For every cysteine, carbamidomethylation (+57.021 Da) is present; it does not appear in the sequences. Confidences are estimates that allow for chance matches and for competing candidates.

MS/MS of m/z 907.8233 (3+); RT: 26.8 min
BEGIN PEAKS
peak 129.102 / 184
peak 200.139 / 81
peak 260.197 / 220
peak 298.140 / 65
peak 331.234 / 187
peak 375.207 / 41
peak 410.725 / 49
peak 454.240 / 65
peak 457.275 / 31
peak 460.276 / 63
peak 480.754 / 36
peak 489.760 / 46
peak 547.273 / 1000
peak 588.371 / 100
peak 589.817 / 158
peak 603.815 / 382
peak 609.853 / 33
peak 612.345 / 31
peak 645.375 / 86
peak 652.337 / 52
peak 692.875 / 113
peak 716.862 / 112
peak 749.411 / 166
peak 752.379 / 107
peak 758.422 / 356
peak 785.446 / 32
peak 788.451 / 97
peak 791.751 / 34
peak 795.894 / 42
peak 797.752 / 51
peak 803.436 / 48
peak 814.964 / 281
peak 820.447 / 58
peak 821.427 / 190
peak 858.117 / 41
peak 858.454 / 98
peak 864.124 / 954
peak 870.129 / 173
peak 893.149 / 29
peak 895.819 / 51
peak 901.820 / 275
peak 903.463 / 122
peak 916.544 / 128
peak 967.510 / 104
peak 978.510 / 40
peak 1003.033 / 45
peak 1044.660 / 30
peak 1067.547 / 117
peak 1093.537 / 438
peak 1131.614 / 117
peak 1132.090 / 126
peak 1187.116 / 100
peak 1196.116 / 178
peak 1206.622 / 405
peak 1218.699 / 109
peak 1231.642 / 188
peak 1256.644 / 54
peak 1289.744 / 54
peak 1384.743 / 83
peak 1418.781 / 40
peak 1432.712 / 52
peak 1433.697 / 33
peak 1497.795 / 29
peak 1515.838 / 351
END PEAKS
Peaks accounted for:
547.273: b11++
1093.537: b11
1206.622: b12
603.815: b12++
758.422: y14++
1515.838: y14
814.964: y15++
901.820: p-H2O+++
260.197: y2
1231.642: b24++
331.234: y3
1196.116: b23++
749.411: b7
916.544: y8
903.463: b18++
1067.547: b21++
716.862: b14++
1218.699: y11
752.379: b15++
967.510: b19++
1187.116: b23-H2O++
588.371: y5
788.451: y7
645.375: y12++
200.139: int. KA
454.240: b9++
298.140: int. PEA
460.276: y4
820.447: b8
1289.744: y12
652.337: b13++
1432.712: b14
410.725: b8++
803.436: y23+++
489.760: b10++
1003.033: b20++
795.894: b16++
375.207: b7++
1418.781: y13
978.510: b10
480.754: b10-H2O++
609.853: y11++
612.345: b6
457.275: int. KKAE
Putative peptide: ALERAAHASADLPEASSKKAEKEAKL, secure
Mods: none | Elemental formula: C116H197N35O40 | Calculated mass: 2720.4457 Da | Precursor mass error: +0.9 ppm | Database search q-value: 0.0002 | Taxon: Homo sapiens | Order not fixed by the main ion series: A1-E3, R4-A6, S17-K18, K25-L26

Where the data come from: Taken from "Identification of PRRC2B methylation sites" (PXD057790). Taxonomy: Homo sapiens. Experimental condition: strain: HEK 293T; extract: chymotrypsin digest. Digestion protease: chymotrypsin. Mass spectrometer: Q Exactive. Fragmentation method: HCD.